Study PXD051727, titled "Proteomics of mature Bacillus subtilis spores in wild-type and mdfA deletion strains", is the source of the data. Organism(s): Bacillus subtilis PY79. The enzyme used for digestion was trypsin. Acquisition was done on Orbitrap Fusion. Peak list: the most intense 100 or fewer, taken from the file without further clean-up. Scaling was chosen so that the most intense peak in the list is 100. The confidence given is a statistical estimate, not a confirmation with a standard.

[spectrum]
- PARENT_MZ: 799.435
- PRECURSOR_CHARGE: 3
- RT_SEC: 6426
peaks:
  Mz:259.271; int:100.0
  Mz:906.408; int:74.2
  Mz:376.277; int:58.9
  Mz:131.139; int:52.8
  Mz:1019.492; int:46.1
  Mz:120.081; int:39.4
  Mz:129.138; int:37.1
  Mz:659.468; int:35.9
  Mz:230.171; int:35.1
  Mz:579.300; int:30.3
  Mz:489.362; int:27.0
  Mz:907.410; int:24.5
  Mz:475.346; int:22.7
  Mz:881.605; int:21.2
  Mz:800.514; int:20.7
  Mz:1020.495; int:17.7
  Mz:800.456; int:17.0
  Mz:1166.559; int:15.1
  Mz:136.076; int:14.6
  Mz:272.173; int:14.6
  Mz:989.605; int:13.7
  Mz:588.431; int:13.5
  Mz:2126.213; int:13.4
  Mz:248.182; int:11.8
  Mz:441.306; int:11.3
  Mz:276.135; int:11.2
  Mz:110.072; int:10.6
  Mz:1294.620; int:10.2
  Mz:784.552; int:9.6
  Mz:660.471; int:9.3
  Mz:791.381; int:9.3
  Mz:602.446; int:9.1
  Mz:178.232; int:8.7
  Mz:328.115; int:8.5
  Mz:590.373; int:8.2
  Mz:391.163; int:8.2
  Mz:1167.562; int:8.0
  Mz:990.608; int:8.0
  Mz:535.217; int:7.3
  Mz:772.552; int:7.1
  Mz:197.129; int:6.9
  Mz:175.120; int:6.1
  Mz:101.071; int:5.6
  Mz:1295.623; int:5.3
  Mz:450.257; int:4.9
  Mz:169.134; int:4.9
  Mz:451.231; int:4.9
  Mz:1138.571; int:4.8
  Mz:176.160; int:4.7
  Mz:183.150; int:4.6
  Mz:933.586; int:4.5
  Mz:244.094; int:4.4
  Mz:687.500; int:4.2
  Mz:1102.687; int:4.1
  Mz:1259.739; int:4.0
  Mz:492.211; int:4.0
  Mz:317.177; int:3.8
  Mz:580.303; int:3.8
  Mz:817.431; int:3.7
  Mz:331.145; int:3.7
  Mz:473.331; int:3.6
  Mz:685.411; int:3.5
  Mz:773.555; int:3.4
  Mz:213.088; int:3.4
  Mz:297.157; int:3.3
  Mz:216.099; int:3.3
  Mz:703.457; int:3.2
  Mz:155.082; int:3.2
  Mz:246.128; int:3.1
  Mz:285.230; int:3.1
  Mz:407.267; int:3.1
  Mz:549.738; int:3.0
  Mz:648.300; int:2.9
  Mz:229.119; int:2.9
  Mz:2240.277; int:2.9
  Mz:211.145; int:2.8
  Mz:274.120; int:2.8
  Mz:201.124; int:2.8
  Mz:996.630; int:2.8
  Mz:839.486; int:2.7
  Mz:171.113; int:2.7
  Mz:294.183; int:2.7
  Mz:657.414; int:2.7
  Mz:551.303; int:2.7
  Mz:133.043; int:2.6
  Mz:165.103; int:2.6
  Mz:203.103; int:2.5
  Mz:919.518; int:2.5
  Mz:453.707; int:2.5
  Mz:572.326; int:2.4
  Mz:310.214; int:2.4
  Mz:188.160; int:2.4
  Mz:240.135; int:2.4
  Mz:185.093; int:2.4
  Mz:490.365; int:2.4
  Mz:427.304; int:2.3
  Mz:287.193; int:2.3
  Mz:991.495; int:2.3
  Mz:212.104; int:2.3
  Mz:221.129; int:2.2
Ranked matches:
* [TMT6plex]-GYEPDDLFQIGC[Carbamidomethyl]IGLLK[TMT6plex] 99%
Mods: a TMT 6/10/11-plex tag on the N-terminus, carbamidomethylation on C12 and a TMT 6/10/11-plex tag on K17
Theoretical neutral mass: 2395.2863 Da
Explained intensity: 60%
Bond coverage: 14 of 16
Protein's organism: Bacillus subtilis
Neutral mass: 2395.283 Da
Stretches of unproven order: P4-D5, G11-C12
Peak annotations:
ion	m/z
y(1) +K[TMT6plex]	376.277
y(2) +L	489.362
y(3) +L	602.446
y(4) +G	659.468
y(5) +I	772.552
y(7) +GC[Carbamidomethyl]	989.605
y(8) +I	1102.687
b(1) +[TMT6plex]-G	287.193
b(2) +Y	450.257
b(3) +E	579.300
b(5) +PD	791.381
b(6) +D	906.408
b(7) +L	1019.492
b(8) +F	1166.559
b(9) +Q	1294.620
a(3)	551.303
a(7)	991.495
a(8)	1138.571
int IG	171.113
int PD-CO	185.093
int DL-CO	201.124
int PD	213.088
int DL	229.119
int FQ	276.135
int PDD	328.115
int IGC[Carbamidomethyl]	331.145
Imm-Q	101.071
Imm-F	120.081
Imm-C(cam)	133.043
Imm-Y	136.076
intact tag	230.171
reporter ion	129.138
reporter ion	131.139
y(2) iso1	490.365
b(3) iso1	580.303
y(4) iso1	660.471
y(5) iso1	773.555
b(6) iso1	907.410
y(7) iso1	990.608
b(7) iso1	1020.495
b(8) iso1	1167.562
b(9) iso1	1295.623